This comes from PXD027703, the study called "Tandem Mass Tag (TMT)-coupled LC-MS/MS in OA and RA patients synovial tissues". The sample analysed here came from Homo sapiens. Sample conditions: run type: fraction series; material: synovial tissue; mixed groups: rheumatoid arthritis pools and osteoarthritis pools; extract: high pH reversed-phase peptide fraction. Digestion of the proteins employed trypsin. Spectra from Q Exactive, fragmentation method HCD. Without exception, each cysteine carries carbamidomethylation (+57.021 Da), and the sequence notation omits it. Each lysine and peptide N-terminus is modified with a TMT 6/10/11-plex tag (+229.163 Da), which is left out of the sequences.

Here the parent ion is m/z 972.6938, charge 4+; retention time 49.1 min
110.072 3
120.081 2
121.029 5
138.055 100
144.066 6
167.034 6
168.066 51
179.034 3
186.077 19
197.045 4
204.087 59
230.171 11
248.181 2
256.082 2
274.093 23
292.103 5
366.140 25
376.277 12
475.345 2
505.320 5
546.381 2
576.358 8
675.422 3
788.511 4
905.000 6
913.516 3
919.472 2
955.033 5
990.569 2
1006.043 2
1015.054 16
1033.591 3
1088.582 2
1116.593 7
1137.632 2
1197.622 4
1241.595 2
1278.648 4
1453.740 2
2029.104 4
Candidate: N[Glycan:HexNAc4Hex5Fuc1NeuAc1]MTLFSDLVAEK at M+2, 90%
Modifications: an N-glycan of composition HexNAc4Hex5Fuc1NeuAc1 on N1
Formula: C155[13C]8H267N21[15N]2O81S
Monoisotopic mass: 3884.7411 Da
Matched intensity: 88%
Backbone bonds with an ion: 7 of 11
Protein match: Collagen alpha-2(VI) chain (COL6A2, P12110)
Position in protein: 785-796
Taxon: Homo sapiens
Precursor neutral mass: 3886.746 Da (M+2 peak)
Annotation:
376.28  y1
505.32  y2
576.36  y3
675.42  y4
788.51  y5
990.57  y7
1137.63  y8
138.06  ox HexNAc fragment
144.07  ox HexNAc fragment
168.07  ox HexNAc-2H2O
186.08  ox HexNAc-H2O
204.09  ox HexNAc
274.09  ox NeuAc-H2O
292.10  ox NeuAc
366.14  ox HexHexNAc
913.52  Y0^2
1015.05  Y1^2
1116.59  Y2^2
1197.62  Y3^2
1278.65  Y4^2
2029.10  Y1
120.08  Imm-F
230.17  cleaved tag